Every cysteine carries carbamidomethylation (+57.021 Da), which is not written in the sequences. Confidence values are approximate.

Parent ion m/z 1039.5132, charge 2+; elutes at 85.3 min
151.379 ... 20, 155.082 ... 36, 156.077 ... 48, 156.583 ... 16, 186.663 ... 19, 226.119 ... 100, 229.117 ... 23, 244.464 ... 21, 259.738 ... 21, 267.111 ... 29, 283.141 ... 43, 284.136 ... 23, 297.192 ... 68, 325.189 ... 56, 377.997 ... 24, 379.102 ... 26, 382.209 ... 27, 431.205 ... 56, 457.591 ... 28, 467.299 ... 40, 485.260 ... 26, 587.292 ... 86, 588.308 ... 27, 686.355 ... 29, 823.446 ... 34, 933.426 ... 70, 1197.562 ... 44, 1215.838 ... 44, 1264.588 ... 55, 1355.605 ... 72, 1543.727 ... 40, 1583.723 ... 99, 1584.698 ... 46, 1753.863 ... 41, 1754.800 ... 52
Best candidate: GPAVGIDLGTTYSCVGVFQH
Assignment confidence: 0.99
Also possible: none
Modified residues: only the fixed ones; Molecular formula: C92H140N24O29S; Theoretical neutral mass: 2076.9939 Da; Precursor mass error: +8.6 ppm; Share of listed intensity explained: 55%; Cleavages seen: 12 of 19; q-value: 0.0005; Protein match: Heat shock cognate 71 kDa protein (Hspa8, P63017); Taxon: Mus musculus; Cleavage: one end was not made by the enzyme
Peaks accounted for:
m/z 156.077: y1
m/z 284.136: y2
m/z 431.205: y3
m/z 587.292: y5
m/z 686.355: y6
m/z 933.426: y8
m/z 1355.605: y12
m/z 1583.723: y14
m/z 155.082: b2
m/z 226.119: b3
m/z 325.189: b4
m/z 382.209: b5
m/z 267.111: y2-NH3
m/z 297.192: a4
m/z 229.117: int ID

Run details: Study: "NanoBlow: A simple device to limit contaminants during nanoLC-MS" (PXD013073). The sample derives from Mus musculus. Recorded for this sample: material: brain tryptic digest; dose: 100 ng peptide injected. Digestion protease: trypsin. The fragmentation method was HCD, and the measurements were made on Q Exactive.